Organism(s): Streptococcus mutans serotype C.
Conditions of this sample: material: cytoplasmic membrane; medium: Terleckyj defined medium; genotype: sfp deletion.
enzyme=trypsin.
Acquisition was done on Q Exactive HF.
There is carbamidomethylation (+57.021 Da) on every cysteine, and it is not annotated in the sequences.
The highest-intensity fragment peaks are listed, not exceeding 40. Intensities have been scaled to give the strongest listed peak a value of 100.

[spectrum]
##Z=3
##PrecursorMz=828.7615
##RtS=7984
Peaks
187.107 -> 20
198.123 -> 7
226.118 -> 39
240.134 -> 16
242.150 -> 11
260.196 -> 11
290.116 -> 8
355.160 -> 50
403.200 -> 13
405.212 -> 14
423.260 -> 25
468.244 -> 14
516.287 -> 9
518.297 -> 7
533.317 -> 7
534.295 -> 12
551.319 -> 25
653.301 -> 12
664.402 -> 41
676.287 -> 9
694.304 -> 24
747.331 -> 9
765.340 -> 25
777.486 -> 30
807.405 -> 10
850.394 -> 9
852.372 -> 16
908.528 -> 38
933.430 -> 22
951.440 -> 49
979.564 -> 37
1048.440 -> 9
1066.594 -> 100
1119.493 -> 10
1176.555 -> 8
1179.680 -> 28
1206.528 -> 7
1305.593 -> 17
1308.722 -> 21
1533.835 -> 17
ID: VSAN[Deamidated]GKEYTPQEISAMILQYLK, probability 0.90
Mods: deamidation on N4
Elemental formula: C111H178N26O36S
Mass error: +0.4 ppm
Intensity explained: 84%
Species: Streptococcus mutans
Measured neutral mass: 2483.263 Da
Residues whose order the peaks leave open: V1-S2, A3-Y8, P10-Q11, L21-K22
Peak annotations:
b2 187.107
internal PQ-CO 198.123
internal PQ 226.118
b3-H2O 240.134
internal LQ 242.150
y2 260.196
internal SAM 290.116
b4-H2O 355.160
internal ISAM 403.200
internal LQY 405.212
y3 423.260
internal PQEI 468.244
internal ILQY 518.297
y4-NH3 534.295
y4 551.319
b12^2 653.301
y5 664.402
y6 777.486
b8 850.394
y7 908.528
b9-H2O 933.430
b9 951.440
y8 979.564
y9 1066.594
b11 1176.555
y10 1179.680
b12 1305.593
y11 1308.722
y13 1533.835